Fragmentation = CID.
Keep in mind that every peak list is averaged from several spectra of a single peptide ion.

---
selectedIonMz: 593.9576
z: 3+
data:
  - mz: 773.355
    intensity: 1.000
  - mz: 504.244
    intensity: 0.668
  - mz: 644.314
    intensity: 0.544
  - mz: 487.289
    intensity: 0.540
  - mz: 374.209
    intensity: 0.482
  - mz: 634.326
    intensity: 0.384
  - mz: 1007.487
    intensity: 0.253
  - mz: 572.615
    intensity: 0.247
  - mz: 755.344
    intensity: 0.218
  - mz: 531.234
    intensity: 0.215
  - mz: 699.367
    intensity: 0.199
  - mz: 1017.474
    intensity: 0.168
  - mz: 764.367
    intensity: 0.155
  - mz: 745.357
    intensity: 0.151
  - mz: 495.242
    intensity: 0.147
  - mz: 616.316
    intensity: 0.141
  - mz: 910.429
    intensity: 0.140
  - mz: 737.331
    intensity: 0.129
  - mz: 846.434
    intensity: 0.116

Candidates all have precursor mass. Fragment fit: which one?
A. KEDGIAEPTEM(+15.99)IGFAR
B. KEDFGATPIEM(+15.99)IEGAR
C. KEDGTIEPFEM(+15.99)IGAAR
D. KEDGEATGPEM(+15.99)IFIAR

C, peptide KEDGTIEPFEM(+15.99)IGAAR. Looking at matched b and y ions, we get 0 for A, 0 for B, 10 for C and 0 for D.

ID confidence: very high, 99%
Peaks accounted for:
mz,ion
374.209,y4
487.289,y5
634.326,y6
910.429,y8
1007.487,y9
504.244,y9²⁺
531.234,b5
644.314,b6
773.355,b7
1017.474,b9
699.367,y7-CH4SO
745.357,y7-H2O
846.434,y8-CH4SO
495.242,y9-H2O²⁺
755.344,b7-H2O
616.316,a6
572.615,precursor-CH4SO³⁺